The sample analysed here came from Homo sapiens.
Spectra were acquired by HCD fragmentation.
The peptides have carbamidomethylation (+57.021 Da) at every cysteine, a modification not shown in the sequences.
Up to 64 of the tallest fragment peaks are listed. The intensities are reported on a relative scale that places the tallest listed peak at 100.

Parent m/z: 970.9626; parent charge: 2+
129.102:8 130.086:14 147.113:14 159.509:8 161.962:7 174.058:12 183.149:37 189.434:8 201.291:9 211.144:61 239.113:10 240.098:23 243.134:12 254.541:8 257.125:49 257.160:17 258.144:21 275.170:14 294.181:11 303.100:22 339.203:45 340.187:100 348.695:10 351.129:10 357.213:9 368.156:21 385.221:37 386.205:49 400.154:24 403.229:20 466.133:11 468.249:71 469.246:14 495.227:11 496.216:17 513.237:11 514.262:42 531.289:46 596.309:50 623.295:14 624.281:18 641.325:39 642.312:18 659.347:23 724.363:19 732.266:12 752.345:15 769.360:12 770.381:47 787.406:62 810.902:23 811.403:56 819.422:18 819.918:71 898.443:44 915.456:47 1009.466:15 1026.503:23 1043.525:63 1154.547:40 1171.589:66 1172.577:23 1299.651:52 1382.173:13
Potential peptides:
  QQQQQQQQQQQQQQK as its M+1 isotope (confidence 45%)
  QQQQQ(deam)QQQQQQQQQK (confidence 20%)
  QQQQQQQ(deam)QQQQQQQK (confidence 10%)
  QQQQQQ(deam)QQQQQQQQK (confidence 5%)
  something unlisted (confidence 20%)
Precursor neutral mass: 1939.911 Da (M+1 peak)
Peak annotations under the best match:
129.102 8 y1-H2O
130.086 14 y1-NH3
147.113 14 y1
159.509 8 ?
161.962 7 ?
174.058 12 ?
183.149 37 ?
189.434 8 ?
201.291 9 ?
211.144 61 ?
239.113 10 b2-H2O
240.098 23 b2-NH3
243.134 12 ?
254.541 8 ?
257.125 49 b2
257.160 17 y2-H2O
258.144 21 y2-NH3
275.170 14 y2
294.181 11 ?
303.100 22 ?
339.203 45 ?
340.187 100 ?
348.695 10 ?
351.129 10 ?
357.213 9 ?
368.156 21 b3-NH3
385.221 37 y3-H2O
386.205 49 y3-NH3
400.154 24 ?
403.229 20 y3
466.133 11 ?
468.249 71 ?
469.246 14 ?
495.227 11 b4-H2O
496.216 17 b4-NH3
513.237 11 b4
514.262 42 y4-NH3
531.289 46 y4
596.309 50 ?
623.295 14 b5-H2O
624.281 18 b5-NH3
641.325 39 ?
642.312 18 ?
659.347 23 y5
724.363 19 ?
732.266 12 ?
752.345 15 ?
769.360 12 b6
770.381 47 y6-NH3
787.406 62 y6
810.902 23 ?
811.403 56 ?
819.422 18 ?
819.918 71 ?
898.443 44 y7-NH3
915.456 47 y7
1009.466 15 ?
1026.503 23 y8-NH3
1043.525 63 y8
1154.547 40 y9-NH3
1171.589 66 y9
1172.577 23 ?
1299.651 52 y10
1382.173 13 ?